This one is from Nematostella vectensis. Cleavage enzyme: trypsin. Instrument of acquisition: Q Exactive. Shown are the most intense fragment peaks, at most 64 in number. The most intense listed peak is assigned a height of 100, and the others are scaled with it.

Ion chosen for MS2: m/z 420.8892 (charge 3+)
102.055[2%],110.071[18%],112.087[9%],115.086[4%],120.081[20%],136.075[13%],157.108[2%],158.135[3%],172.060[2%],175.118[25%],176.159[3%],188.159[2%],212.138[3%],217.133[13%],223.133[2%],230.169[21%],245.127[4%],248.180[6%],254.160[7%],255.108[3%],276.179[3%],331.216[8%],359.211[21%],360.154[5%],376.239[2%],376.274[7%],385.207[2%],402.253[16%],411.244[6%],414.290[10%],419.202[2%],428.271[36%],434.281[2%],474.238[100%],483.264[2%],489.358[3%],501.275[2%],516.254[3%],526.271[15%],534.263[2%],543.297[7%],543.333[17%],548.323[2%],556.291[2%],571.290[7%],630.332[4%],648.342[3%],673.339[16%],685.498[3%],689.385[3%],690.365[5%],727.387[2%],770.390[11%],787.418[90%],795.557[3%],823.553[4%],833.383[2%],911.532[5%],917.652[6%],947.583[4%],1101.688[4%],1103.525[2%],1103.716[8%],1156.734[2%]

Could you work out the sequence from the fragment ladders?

Precursor (3+) at m/z 420.8892: neutral mass 1259.646 Da.

Starting from water plus a proton (19.018), the y series reads from the C-terminus:
y1 175.118: +156.100 = R
y3 428.271: +253.153 = possibly P + R (order not shown)
y4 543.297: +115.026 = D
y5 690.365: +147.068 = F
y6 787.418: +97.053 = P
Between the last y ion and the whole peptide (MH+): 473.24 = possibly D + E, or M(+15.99) + P, after taking off the terminal +229.16 (order not shown)

Take a proton (1.007) as the start and read the b series from the N-terminus:
b1 359.211: +358.204 = E with the terminal +229.16
b2 474.238: +115.027 = D
b3 571.290: +97.052 = P
b5 833.383: +262.093 = possibly D + F, or M + M (order not shown)
The gap from the last b ion to the whole peptide (MH+, less water) is 409.26, which corresponds to an unread stretch

Putting the steps together: (tmt)-EDPFD[253.153]R. This is not a full sequence.

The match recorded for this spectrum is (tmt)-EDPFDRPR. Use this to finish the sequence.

RP accounts for the 253.153 gap (calc. 253.154).
The whole peptide comes to 1259.646 Da, against 1259.646 measured.

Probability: 99%
Labelled peaks: 474.24 (b2+); 787.42 (y6+); 428.27 (y3+); 175.12 (y1+); 230.17 (tag ion); 359.21 (b1+); 120.08 (Imm-F); 673.34 (y5-NH3+); 526.27 (y4-NH3+); 217.13 (internal-PF-CO); 770.39 (y6-NH3+); 112.09 (Imm-R-NH3); 331.22 (a1+); 254.16 (y2-H2O+); 543.30 (y4+); 571.29 (b3+); 411.24 (y3-NH3+); 360.15 (internal-DPF); 690.37 (y5+); 245.13 (internal-PF); 516.25 (internal-PFDR); 385.21 (y6-H2O++); 833.38 (b5+); 157.11 (y1-H2O+); 102.06 (Imm-E); 419.20 (internal-FDR)